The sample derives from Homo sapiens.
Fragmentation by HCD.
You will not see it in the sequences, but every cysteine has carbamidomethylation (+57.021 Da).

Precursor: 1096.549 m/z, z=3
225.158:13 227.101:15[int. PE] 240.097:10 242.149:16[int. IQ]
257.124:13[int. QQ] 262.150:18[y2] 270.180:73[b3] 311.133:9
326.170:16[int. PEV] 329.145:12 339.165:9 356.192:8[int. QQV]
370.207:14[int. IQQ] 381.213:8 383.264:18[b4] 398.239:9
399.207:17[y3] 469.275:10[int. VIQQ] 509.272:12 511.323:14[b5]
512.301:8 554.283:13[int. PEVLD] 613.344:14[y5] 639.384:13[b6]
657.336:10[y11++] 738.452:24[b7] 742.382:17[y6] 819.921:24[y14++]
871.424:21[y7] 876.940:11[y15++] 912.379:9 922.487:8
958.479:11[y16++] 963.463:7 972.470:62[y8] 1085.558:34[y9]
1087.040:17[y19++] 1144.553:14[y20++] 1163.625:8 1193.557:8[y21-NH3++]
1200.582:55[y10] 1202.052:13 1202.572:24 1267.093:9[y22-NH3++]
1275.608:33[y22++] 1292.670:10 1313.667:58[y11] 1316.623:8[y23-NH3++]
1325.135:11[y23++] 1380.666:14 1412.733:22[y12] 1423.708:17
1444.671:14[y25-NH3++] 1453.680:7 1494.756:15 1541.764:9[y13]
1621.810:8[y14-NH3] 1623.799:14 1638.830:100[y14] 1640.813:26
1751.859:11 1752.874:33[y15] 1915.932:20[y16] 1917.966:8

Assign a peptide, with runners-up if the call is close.
GLVIQQVFDN[Deamidated]GSIYNPEVLDITEETLHSR
Match probability: 0.99
Other contenders: none in contention

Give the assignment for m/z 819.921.
m/z 819.921 corresponds to y14++, i.e. the last 14 residues (PEVLDITEETLHSR), charge 2+.

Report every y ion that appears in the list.
y2, y3, y5, y6, y7, y8, y9, y10, y11, y12, y13, y14, y15, y16, y19, y20, y22 and y23.

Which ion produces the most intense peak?
m/z 1638.830: y14, the last 14 residues (PEVLDITEETLHSR), charge 1+.